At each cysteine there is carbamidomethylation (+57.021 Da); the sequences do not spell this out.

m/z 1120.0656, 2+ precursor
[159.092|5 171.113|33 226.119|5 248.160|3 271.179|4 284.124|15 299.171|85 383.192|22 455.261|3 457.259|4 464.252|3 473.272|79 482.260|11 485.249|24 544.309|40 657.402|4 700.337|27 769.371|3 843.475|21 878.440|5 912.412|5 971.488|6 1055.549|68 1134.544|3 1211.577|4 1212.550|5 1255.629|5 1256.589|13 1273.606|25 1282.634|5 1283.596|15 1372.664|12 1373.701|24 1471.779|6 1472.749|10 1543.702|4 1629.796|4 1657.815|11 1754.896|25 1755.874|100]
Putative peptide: GLQWPGEVVW(+31.99)PDWIAPQTK
Assignment confidence: 0.90
Formula: C106H151N25O29
Precursor mass error: +2.5 ppm
Explained intensity: 70%
Cleavages seen: 13 of 18
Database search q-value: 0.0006
Protein's organism: Sordaria macrospora
Residues whose order the peaks leave open: G1-L2, G6-E7, P11-D12, P16-Q17, T18-K19
Annotation:
[159.092|5 [immonium W] 171.113|33 [b2] 226.119|5 [int. PQ] 248.160|3 [y2] 271.179|4 [a3] 284.124|15 [int. PGE] 299.171|85 [b3] 383.192|22 [int. PGEV] 455.261|3 [y4-18] 457.259|4 [a4] 464.252|3 [?] 473.272|79 [y4] 482.260|11 [int. PGEVV] 485.249|24 [b4] 544.309|40 [y5] 657.402|4 [y6] 700.337|27 [?] 769.371|3 [?] 843.475|21 [y7] 878.440|5 [?] 912.412|5 [?] 971.488|6 [?] 1055.549|68 [y9] 1134.544|3 [?] 1211.577|4 [?] 1212.550|5 [?] 1255.629|5 [y10-18] 1256.589|13 [y10-17] 1273.606|25 [y10] 1282.634|5 [?] 1283.596|15 [?] 1372.664|12 [y11] 1373.701|24 [?] 1471.779|6 [y12] 1472.749|10 [?] 1543.702|4 [?] 1629.796|4 [?] 1657.815|11 [y14] 1754.896|25 [y15] 1755.874|100 [?]]

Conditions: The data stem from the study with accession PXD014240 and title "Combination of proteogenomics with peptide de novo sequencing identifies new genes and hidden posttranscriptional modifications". The sample comes from Sordaria macrospora. Sample details: strain: R19027 (wild type); genotype: wild type; genome: PRJNA391581; material: mycelium; time: 7 days; medium: BMM liquid medium; method: trypsin digestion, pH 8. Digestion enzyme: trypsin.